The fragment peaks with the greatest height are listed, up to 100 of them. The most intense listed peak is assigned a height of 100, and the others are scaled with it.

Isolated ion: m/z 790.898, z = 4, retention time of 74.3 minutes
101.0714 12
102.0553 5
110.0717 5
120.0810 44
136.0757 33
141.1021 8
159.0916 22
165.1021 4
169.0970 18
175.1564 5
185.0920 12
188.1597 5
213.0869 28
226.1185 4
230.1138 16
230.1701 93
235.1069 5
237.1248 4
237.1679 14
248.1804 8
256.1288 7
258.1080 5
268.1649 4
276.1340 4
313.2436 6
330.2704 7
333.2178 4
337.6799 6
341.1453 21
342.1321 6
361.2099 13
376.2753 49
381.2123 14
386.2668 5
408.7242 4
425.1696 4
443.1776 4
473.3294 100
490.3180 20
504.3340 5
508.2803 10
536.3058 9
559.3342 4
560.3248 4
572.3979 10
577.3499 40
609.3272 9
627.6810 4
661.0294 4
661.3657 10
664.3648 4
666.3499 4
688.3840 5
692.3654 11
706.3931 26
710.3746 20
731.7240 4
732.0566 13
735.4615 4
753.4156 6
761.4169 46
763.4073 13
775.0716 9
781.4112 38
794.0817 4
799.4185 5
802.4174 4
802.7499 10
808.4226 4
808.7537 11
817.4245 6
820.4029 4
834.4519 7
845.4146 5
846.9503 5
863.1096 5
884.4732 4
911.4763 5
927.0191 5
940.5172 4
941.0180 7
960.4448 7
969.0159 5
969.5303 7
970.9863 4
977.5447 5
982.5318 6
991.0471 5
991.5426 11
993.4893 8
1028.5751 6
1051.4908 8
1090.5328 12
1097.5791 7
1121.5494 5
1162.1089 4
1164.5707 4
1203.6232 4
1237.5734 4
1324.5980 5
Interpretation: (tmt)-MFTTAPDQVDK(tmt)ENEDFQESNK(tmt) (0.99)
PTMs: a TMT 6/10/11-plex tag on the N-terminus, a TMT 6/10/11-plex tag on K11 and a TMT 6/10/11-plex tag on K21; Calculated mass: 3159.5639 Da; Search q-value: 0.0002; Protein match: ferroxidase (CP, A0A3Q1NJB1); Protein positions: 594-614; Observed mass: 3159.563 Da; Residues the ladder does not order: P6-D7, D10-K11, N13-D15
Marked peaks:
imm Q: 101.07
imm E: 102.06
imm F: 120.08
tag ion: 230.17
a1: 333.22
int(PDQ): 341.15
b1: 361.21
y1: 376.28
y5-H2O 2+: 408.72
y2: 490.32
b2: 508.28
y3-H2O: 559.33
y3-NH3: 560.32
y3: 577.35
b3: 609.33
y4-H2O: 688.38
b4-H2O: 692.37
y4: 706.39
b4: 710.37
a5: 753.42
b5-H2O: 763.41
b5: 781.41
y5-NH3: 817.42
y5: 834.45
b11 2+: 846.95
b12 2+: 911.48
y12 2+: 970.99
b7: 993.49
b15 2+: 1090.53
b8: 1121.55

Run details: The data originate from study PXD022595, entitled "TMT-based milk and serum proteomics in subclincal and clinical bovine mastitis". Sample organism: Bos taurus. Conditions of this sample: material: serum. Cleavage enzyme: trypsin. The measurements were made on Q Exactive.